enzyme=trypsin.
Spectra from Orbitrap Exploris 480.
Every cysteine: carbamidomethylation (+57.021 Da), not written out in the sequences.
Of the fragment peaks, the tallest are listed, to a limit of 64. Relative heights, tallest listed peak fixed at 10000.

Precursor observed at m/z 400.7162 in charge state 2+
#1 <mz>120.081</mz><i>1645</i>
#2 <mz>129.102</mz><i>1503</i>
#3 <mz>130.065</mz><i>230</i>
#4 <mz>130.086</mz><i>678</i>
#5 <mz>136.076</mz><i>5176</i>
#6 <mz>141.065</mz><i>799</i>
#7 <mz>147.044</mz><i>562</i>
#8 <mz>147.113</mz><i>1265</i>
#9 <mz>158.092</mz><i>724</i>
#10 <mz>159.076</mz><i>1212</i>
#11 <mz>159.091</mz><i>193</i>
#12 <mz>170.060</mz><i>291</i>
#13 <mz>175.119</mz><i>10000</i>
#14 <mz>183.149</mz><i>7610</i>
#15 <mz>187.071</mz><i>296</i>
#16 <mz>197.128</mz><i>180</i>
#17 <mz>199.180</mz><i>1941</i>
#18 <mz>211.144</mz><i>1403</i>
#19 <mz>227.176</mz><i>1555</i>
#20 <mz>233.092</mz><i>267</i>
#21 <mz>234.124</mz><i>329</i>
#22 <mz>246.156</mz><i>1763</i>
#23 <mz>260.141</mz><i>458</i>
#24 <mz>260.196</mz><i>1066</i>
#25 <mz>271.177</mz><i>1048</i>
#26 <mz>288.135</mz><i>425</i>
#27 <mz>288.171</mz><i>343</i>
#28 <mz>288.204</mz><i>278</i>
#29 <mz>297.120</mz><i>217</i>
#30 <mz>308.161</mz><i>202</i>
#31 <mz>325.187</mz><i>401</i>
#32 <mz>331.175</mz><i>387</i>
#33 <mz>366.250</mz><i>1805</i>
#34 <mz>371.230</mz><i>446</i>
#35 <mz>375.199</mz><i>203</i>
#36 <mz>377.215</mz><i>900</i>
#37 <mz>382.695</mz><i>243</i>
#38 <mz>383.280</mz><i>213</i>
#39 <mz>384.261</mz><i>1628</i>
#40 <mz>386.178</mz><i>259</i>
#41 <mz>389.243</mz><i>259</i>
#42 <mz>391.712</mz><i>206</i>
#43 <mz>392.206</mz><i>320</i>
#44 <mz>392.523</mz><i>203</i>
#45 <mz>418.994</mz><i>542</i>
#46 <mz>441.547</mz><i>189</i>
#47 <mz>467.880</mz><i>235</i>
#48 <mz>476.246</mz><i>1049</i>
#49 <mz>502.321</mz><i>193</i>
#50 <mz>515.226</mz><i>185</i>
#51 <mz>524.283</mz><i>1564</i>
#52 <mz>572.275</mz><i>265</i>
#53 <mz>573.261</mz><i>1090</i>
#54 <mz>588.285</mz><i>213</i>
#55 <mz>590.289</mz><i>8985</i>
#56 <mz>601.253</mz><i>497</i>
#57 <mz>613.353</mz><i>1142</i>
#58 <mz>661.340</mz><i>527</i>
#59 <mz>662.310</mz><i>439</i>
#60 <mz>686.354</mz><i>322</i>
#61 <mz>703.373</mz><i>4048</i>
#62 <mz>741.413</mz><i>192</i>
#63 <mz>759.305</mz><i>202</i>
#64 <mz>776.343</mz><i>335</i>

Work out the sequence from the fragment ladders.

Precursor record: m/z 400.7162 | charge 2+ | neutral mass 799.418 Da.

With water plus a proton (19.018) as the starting point, the y ladder from the C-terminus reads:
y1 175.119: +156.101 = R
y2 246.156: +71.037 = A
y3 375.199: +129.043 = E
y4 476.246: +101.047 = T
y5 590.289: +114.043 = N
y6 703.373: +113.084 = L/I
Last y ion to MH+: 97.05 = P

Starting from a proton (1.007), the b series reads from the N-terminus:
b2 211.144: +210.137 = possibly L/I + P (order not shown)
b3 325.187: +114.043 = N

The matching peptide is PINTEAR; 799.419 Da is its calculated mass. These steps cannot tell L from I.

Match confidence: 99%
Fragment assignments:
158.09: y1-NH3+
175.12: y1+
183.15: a2+
211.14: b2+
246.16: y2+
308.16: b3-NH3+
325.19: b3+
375.20: y3+
391.71: parent-H2O++
392.21: parent-NH3++
476.25: y4+
572.28: y5-H2O+
573.26: y5-NH3+
590.29: y5+
686.35: y6-NH3+
703.37: y6+